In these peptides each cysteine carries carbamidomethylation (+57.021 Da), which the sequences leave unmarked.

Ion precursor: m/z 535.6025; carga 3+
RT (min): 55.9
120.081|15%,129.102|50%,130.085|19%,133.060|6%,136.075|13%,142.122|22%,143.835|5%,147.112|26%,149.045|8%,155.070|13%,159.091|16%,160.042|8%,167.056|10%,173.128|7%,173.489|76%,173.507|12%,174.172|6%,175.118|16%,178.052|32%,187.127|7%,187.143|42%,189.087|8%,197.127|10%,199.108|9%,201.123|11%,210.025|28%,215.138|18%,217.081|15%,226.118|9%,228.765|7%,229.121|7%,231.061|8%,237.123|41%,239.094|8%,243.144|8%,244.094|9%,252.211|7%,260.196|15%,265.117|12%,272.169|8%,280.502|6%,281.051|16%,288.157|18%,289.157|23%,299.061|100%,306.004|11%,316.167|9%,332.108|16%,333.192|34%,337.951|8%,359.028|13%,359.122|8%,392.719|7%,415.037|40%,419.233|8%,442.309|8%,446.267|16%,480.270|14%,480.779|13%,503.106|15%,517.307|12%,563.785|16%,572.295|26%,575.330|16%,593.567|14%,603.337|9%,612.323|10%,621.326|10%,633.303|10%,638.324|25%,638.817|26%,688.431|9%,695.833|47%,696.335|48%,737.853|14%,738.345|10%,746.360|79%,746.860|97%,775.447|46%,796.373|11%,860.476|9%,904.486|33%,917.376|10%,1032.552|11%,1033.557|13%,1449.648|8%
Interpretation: ITDDQQESLNKWK, 0.99
Molecular formula: C69H109N19O25; Precursor error: +0.9 ppm; Explained intensity: 43%; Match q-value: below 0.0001; Species: Mus musculus; Observed mass: 1603.786 Da
Fragment annotation: 129.102 is y(1)-H2O+, 130.085 is y(1)-NH3+, 147.112 is y(1)+, 159.091 is Imm-W, 187.143 is a(2)+, 197.127 is b(2)-H2O+, 215.138 is b(2)+, 316.167 is y(2)-NH3+, 332.108 is internal TDD, 333.192 is y(2)+, 359.122 is internal DDQ, 572.295 is y(9)-NH3++, 575.330 is y(4)+, 638.324 is y(10)++, 695.833 is y(11)++, 696.335 is y(11)++ iso1, 737.853 is y(12)-NH3++, 746.360 is y(12)++, 746.860 is y(12)++ iso1, 775.447 is y(6)+, 904.486 is y(7)+, 917.376 is b(8)+, 1032.552 is y(8)+, 1033.557 is y(8)+ iso1

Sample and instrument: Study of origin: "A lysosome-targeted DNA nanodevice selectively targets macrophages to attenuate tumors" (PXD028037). Source organism: Mus musculus. Enzymatic digestion was performed using trypsin. These are HCD spectra acquired on Orbitrap Fusion Lumos.